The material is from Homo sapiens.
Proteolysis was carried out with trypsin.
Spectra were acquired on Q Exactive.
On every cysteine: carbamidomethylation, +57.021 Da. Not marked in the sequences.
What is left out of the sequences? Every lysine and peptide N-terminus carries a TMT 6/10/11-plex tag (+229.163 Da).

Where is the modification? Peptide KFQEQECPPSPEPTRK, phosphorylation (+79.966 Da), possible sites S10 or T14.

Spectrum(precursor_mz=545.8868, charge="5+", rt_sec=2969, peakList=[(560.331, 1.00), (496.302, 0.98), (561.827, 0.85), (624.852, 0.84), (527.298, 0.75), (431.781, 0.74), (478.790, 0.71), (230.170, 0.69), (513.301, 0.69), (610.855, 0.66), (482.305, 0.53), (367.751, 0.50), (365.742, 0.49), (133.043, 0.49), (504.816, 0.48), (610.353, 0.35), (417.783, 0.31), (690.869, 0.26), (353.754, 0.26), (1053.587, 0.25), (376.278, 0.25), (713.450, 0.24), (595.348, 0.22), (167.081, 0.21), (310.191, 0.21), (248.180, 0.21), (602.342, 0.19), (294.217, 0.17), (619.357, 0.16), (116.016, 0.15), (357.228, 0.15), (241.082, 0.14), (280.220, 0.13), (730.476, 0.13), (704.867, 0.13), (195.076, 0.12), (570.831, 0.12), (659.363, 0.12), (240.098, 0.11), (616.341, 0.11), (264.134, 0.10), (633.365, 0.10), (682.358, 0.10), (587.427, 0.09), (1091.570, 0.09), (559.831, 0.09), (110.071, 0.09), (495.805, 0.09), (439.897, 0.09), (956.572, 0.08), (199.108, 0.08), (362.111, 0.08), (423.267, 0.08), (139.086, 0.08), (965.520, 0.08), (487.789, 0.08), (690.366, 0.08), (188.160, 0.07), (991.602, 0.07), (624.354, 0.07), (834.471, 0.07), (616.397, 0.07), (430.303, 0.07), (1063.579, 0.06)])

y4++ at 365.742, y6++ at 478.790 and y4 at 730.476 can be explained by S10 but not by T14. S10 bears the modification, and the peptide is KFQEQECPPS[+79.9663]PEPTRK.

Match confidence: 99%
Marked peaks: C(cam) immonium (133.04); internal PT (199.11); intact tag (230.17); b1++ (294.22); y4-NH3++ (357.23); internal PPS[+79.9663] (362.11); y4++ (365.74); b2++ (367.75); y1 (376.28); b3-NH3++ (423.27); b3++ (431.78); y9+++ (439.90); y6++ (478.79); b4-NH3++ (487.79); b4++ (496.30); y7-H3PO4++ (513.30); b5++ (560.33); y8-H3PO4++ (561.83); b1 (587.43); y9-H3PO4++ (610.35); b6-NH3++ (616.34); y3-NH3 (616.40); b6++ (624.85); y10-H3PO4++ (690.37); b7++ (704.87); y4-NH3 (713.45); y4 (730.48); y6 (956.57); b4 (991.60)